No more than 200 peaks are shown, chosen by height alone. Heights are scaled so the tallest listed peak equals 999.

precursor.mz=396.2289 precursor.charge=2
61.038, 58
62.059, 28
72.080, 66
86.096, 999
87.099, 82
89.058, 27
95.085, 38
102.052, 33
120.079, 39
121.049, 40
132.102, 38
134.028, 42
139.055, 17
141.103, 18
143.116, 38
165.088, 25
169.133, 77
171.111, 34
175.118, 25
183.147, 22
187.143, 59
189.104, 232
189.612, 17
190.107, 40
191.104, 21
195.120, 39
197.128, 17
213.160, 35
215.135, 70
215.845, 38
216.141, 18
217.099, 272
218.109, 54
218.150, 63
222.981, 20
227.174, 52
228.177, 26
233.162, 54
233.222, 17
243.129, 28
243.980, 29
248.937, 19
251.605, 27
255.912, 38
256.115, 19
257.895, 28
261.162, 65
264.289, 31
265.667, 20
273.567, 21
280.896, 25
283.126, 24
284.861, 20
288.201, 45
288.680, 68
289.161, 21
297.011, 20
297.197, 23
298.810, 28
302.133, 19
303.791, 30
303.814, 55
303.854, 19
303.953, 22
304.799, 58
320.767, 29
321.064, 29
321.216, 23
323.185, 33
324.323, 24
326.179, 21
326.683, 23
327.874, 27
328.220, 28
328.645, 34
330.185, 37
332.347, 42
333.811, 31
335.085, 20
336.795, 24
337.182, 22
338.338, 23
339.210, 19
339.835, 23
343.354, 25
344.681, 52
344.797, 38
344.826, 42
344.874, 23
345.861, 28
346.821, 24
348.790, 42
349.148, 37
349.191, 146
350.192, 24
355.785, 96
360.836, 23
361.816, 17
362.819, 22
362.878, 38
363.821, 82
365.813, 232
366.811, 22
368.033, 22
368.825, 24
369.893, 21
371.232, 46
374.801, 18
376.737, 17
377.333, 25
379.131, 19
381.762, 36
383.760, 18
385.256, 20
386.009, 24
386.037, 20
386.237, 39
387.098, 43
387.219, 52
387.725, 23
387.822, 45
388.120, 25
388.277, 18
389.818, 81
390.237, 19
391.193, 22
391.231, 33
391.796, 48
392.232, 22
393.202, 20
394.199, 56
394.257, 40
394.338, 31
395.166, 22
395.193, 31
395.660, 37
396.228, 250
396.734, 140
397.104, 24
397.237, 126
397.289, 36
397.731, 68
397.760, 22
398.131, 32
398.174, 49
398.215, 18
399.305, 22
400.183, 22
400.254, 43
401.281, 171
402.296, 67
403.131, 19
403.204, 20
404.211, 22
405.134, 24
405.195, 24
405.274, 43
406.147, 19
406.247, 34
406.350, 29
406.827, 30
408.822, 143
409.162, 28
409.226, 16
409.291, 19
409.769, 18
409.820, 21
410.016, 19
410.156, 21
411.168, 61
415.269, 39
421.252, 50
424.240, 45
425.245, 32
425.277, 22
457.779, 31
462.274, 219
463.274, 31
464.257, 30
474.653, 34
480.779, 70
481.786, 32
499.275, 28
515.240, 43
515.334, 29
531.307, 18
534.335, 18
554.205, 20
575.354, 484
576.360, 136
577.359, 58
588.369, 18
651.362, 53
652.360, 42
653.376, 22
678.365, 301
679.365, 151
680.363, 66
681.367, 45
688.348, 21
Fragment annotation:
  86.096 Imm-L/I
  87.099 Imm-L/I isotope
  189.104 a2+
  190.107 a2+ isotope
  217.099 b2+
  218.150 y2+
  330.185 b3+
  349.191 y3+
  350.192 y3+ isotope
  387.219 parent-H2O++
  396.228 parent++
  462.274 y4+
  463.274 y4+ isotope
  575.354 y5+
  576.360 y5+ isotope
  577.359 y5+ 2nd isotope
  678.365 y6+
  679.365 y6+ isotope
  680.363 y6+ 2nd isotope
  681.367 y6+ 3rd isotope
Suggested sequence: LCLIMAK
Estimated probability: 95%
Elemental formula: C35H66N8O8S2 | Error: -1.6 ppm | Intensity explained: 36% | Bonds covered: 5 of 6 | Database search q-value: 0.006 | Protein match: Major fibrous sheath A-kinase anchor protein (AKAP4, Q6IWJ8) | Location: 59-65 | Organism: Equus caballus | Observed mass: 790.443 Da | Order not shown by the fragments: A6-K7

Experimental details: The sample was obtained from Equus caballus. Conditions of this sample: material: spermatozoa; method: UHPLC-Q-TOF MS/MS, positive mode. Digestion enzyme: trypsin. Fragmentation by CID.